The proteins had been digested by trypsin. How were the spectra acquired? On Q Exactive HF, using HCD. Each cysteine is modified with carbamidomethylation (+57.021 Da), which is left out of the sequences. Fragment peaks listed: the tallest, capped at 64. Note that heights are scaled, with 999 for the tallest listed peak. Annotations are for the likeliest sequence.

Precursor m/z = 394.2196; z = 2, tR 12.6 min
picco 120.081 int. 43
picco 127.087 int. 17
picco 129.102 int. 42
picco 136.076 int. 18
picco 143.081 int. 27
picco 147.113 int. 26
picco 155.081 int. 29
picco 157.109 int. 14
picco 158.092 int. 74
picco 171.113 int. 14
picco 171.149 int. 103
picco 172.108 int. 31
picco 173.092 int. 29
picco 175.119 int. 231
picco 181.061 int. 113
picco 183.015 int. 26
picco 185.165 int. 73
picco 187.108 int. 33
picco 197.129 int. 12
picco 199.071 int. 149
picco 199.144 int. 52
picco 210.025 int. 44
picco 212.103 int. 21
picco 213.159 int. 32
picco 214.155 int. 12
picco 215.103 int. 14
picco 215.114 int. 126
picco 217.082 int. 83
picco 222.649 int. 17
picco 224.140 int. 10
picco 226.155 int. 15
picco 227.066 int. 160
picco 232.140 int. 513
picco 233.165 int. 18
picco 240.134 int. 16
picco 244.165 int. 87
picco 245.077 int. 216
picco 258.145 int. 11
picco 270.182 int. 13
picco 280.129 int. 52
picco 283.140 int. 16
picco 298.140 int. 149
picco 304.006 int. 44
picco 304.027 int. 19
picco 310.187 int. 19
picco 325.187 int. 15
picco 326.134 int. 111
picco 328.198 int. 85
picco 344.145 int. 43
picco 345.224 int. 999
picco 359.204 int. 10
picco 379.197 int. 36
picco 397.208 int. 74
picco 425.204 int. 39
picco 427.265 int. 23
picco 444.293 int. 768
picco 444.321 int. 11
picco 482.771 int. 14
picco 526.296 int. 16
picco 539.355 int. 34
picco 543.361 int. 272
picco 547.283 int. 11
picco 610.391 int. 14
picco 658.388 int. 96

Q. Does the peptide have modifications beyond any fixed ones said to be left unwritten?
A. No, none.

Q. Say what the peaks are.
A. 175.12 is y1 +R; 232.14 is y2 +G; 345.22 is y3 +L; 444.29 is y4 +V; 222.65 is y4^2; 543.36 is y5 +V; 658.39 is y6 +D; 245.08 is b2 +ED; 344.15 is b3 +V; 157.11 is y1-H2O; 158.09 is y1-NH3; 215.11 is y2-NH3; 328.20 is y3-NH3; 427.27 is y4-NH3; 227.07 is b2-H2O; 326.13 is b3-H2O; 425.20 is b4-H2O; 217.08 is a2; 171.11 is internal-LG; 171.15 is internal-VV-CO; 185.17 is internal-VL-CO; 187.11 is internal-DV-CO; 199.14 is internal-VV; 213.16 is internal-VL; 215.10 is internal-DV; 270.18 is internal-VLG

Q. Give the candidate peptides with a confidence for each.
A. EDVVLGR, 0.99